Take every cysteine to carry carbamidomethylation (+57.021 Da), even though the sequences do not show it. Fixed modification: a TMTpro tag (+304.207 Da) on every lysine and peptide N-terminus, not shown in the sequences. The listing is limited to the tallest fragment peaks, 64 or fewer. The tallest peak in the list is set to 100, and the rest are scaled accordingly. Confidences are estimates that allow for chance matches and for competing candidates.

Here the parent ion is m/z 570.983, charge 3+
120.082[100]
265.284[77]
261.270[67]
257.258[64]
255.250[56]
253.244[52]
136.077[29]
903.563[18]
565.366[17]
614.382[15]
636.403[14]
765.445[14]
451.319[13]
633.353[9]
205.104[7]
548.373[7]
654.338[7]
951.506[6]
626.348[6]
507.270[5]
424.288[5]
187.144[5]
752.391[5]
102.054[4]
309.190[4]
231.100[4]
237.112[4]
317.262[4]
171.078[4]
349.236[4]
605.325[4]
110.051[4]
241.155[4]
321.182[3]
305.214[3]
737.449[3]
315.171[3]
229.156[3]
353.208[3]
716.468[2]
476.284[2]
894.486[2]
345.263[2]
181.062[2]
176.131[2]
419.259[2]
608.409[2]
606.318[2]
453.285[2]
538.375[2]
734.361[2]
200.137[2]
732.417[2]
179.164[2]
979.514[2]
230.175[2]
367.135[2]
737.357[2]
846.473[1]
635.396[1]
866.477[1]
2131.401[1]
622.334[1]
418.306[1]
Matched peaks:
476.284,y4
605.325,y5
752.391,y6
979.514,y8
419.259,b1
633.353,b3
732.417,b4
846.473,b5
102.054,E immonium
120.082,F immonium
305.214,intact tag
Top hit: NVDVNLFESTIR (99%)
Modified residues: only the fixed ones | Calculated monoisotopic mass: 1709.9273 Da | Intensity explained: 19% | Precursor neutral mass: 1709.927 Da

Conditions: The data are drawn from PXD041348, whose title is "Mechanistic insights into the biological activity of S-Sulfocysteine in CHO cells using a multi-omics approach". Source species: Cricetulus griseus. Experimental condition: run type: fraction series; strain: CHO-K1 GS; material: cells; extract: tryptic peptides, high pH reversed-phase fraction; fraction: fraction 3. Enzymatic digestion was performed using trypsin. Note that the instrument was timsTOF Pro.